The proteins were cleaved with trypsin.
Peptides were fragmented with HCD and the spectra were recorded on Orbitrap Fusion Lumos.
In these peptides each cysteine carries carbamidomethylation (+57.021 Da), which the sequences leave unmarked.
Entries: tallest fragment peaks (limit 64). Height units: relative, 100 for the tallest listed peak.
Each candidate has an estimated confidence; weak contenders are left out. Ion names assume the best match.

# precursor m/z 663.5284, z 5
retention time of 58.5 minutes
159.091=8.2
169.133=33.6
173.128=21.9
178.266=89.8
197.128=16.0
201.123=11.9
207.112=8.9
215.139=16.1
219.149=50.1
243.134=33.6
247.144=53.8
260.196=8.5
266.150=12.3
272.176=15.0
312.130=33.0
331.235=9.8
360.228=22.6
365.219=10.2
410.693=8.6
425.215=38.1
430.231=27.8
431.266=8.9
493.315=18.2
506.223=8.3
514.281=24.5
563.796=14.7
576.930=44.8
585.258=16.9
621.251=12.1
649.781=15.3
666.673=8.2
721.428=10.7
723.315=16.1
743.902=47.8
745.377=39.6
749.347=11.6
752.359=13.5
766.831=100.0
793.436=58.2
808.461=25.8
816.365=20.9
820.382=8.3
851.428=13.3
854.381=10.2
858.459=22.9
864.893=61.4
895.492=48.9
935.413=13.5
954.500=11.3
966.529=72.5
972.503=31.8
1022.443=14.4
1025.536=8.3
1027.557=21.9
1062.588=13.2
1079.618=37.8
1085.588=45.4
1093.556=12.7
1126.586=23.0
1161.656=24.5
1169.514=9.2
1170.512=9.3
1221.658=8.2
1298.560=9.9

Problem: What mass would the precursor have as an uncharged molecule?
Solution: 3312.606 Da, the result of (m/z minus 1.00728) times 5.

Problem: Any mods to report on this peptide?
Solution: Nope.

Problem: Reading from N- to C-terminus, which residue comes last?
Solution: Arginine, written R.

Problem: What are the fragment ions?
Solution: int. PPA at 266.15, b3 at 312.13, int. PPAV at 365.22, y7^2+ at 410.69, b4 at 425.22, y4 at 506.22, y15^3+ at 576.93, y10^2+ at 585.26, y5 at 621.25, y11^2+ at 649.78, y12^2+ at 723.32, b14^2+ at 743.90, y6 at 749.35, b7 at 752.36, y13^2+ at 766.83, b15^2+ at 793.44, y14^2+ at 816.37, y7 at 820.38, b8 at 851.43, y15^2+ at 864.89, y8 at 935.41, y9 at 1022.44, b10 at 1093.56, y10 at 1169.51, y10 iso1 at 1170.51, b11 at 1221.66, y11 at 1298.56

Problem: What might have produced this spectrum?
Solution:
1. SSHLPTEVIEKPPAVPVSFEFSDAKDDSER [99%]
Probably mixed in: IEINLSDIPEGK/2 at m/z 664.36, with b2 at 243.13, y4 at 430.23, y7 at 745.38, y8 at 858.46, y9 at 972.50, y10 at 1085.59